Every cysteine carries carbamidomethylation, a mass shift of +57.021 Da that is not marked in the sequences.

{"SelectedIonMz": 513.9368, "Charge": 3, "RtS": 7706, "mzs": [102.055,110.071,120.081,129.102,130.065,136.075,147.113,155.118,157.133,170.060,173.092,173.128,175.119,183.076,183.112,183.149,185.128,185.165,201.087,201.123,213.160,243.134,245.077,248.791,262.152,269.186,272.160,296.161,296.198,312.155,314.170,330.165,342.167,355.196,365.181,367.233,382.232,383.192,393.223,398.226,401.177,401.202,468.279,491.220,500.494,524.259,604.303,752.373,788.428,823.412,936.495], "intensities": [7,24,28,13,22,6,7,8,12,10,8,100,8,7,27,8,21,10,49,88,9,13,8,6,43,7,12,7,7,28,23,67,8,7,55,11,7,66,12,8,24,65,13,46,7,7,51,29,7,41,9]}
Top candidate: AIAHMVEAILNDSR
Posterior probability: 99%
Alternative assignments: none
PTMs: none | Calculated mass: 1538.7875 Da | Share of listed intensity explained: 30% | Bonds covered: 9 of 13 | Residues whose order the peaks leave open: A1-I2, A3-H4, V6-E7, N11-D12
Peaks accounted for: 604.303 y5+ | 491.220 y4+ | 262.152 y2+ | 823.412 b8+ | 752.373 b7+ | 110.071 immonium H | 314.170 internal EAI | 185.128 b2+ | 157.133 a2+ | 393.223 b4+ | 936.495 b9+ | 175.119 y1+ | 788.428 y7+ | 524.259 b5+ | 296.161 internal EAI-H2O | 102.055 immonium E

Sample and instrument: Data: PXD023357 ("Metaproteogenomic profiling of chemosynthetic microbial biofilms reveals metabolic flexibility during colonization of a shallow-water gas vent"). Recorded for this sample: organism: microbial mat metagenome (Epsilon- and Gammaproteobacteria); material: filamentous microbial biofilm; setting: shallow-water marine gas vent, about 3 m depth; extract: total protein, Laemmli buffer and urea, in-gel trypsin digest; method: label-free nanoLC-MS/MS, C18, Q Exactive HF, data-dependent acquisition. The protease used was trypsin.